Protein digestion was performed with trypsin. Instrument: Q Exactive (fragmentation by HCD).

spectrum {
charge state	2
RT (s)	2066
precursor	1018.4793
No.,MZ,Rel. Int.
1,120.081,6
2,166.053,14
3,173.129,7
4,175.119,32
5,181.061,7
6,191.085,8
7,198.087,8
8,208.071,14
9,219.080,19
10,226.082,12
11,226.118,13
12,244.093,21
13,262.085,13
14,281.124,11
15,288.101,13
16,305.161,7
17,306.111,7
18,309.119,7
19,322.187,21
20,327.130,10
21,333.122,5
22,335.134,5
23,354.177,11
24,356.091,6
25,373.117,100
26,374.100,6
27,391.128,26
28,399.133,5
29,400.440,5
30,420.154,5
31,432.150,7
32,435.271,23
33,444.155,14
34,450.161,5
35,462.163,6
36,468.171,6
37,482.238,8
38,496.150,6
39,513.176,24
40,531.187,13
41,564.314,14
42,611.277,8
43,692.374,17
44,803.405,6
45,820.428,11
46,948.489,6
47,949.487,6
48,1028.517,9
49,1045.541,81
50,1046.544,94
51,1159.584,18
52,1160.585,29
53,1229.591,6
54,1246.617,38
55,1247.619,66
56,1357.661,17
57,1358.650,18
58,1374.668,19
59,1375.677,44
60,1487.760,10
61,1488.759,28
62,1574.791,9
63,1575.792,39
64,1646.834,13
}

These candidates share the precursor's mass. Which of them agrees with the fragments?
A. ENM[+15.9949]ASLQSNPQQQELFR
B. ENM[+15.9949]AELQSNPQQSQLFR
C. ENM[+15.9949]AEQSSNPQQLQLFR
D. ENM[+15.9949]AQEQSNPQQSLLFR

Choose A, ENM[+15.9949]ASLQSNPQQQELFR. In terms of matched b and y ions, the counts are 16 for A, 7 for B, 7 for C and 7 for D.

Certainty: confident
Peak assignments: 373.117 = b3-H2O, 1046.544 = y8 13C, 1045.541 = y8, 1246.617 = y10, 175.119 = y1, 391.128 = b3, 435.271 = y3, 244.093 = b2, 322.187 = y2, 219.080 = int. M[+15.9949]A, 1374.668 = y11, 1159.584 = y9, 1357.661 = y11-NH3, 692.374 = y5, 444.155 = b4-H2O, 564.314 = y4, 531.187 = b5-H2O, 288.101 = int. M[+15.9949]AS-H2O, 262.085 = int. NM[+15.9949], 226.118 = int. PQ, 226.082 = b2-H2O, 820.428 = y6, 354.177 = int. PQQ, 327.130 = b3-CH4SO, 1487.760 = y12, 1574.791 = y13, 1028.517 = y8-NH3, 611.277 = int. PQQQE, 482.238 = int. PQQQ, 191.085 = int. M[+15.9949]A-CO, 305.161 = y2-NH3, 306.111 = int. M[+15.9949]AS, 1229.591 = y10-NH3, 949.487 = y7 13C, 120.081 = immonium F, 374.100 = b3-NH3, 803.405 = y6-NH3, 462.163 = b4, 948.489 = y7, 333.122 = int. NM[+15.9949]A, 420.154 = int. NM[+15.9949]AS